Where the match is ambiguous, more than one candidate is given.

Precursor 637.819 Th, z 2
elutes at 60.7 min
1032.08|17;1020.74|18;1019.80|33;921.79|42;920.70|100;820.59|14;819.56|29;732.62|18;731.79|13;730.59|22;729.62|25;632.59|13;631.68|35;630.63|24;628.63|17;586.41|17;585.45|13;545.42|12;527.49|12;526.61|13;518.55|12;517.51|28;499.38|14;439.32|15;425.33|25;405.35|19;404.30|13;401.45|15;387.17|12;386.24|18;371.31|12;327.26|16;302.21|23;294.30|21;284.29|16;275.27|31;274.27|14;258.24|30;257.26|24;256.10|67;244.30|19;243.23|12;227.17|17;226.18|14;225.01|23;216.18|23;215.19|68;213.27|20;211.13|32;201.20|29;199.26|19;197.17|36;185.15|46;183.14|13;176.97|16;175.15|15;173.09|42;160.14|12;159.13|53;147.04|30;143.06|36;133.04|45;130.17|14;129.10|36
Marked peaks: y1 at 147.04; y2 at 294.30; y3 at 425.33; y4 at 585.45; y6 at 819.56; y7 at 920.70; y8 at 1019.80; b2 at 143.06; b3 at 256.10; y1-H2O at 129.10; a4 at 327.26; y6+i at 820.59; y7+i at 921.79; y8+i at 1020.74
Peptide call: AALVTSFC(+57.02)MFK, probability 0.99
Molecular formula: C58H91N13O15S2
Bond coverage: 8 of 10
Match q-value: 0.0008
Observed mass: 1273.623 Da

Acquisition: This sample is of Sus scrofa domesticus origin. Digestion was done with trypsin. Fragment spectra were generated by HCD and measured on Orbitrap Fusion. Expect fragment mass errors of up to 0.5 m/z.